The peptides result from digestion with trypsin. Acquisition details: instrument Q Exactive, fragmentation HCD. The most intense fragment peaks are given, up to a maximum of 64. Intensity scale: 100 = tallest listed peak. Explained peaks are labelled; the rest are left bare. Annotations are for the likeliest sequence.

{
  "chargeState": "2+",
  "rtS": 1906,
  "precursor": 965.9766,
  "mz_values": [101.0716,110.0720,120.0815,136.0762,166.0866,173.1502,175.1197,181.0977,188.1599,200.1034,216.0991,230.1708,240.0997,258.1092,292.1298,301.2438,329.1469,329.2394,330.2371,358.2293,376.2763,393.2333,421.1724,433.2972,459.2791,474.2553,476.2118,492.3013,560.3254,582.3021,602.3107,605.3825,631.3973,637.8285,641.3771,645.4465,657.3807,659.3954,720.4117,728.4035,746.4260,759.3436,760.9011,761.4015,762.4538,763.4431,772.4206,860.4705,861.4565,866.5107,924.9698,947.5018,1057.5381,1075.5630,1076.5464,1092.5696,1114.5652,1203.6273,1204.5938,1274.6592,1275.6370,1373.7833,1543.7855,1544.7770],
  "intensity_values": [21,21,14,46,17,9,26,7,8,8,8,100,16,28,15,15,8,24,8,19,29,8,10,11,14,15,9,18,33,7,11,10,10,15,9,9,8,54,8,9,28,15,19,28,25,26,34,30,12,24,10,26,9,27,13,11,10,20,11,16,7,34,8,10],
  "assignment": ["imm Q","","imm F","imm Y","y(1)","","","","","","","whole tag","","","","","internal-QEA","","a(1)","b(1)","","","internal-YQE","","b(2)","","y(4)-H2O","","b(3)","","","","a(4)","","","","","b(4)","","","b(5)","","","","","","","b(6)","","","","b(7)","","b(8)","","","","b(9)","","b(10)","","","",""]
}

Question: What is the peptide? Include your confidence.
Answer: [+229.1629]-QTTVSNSQQAYQEAF
Probability correct: 0.99
Other possibilities: none found

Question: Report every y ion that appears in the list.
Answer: y1.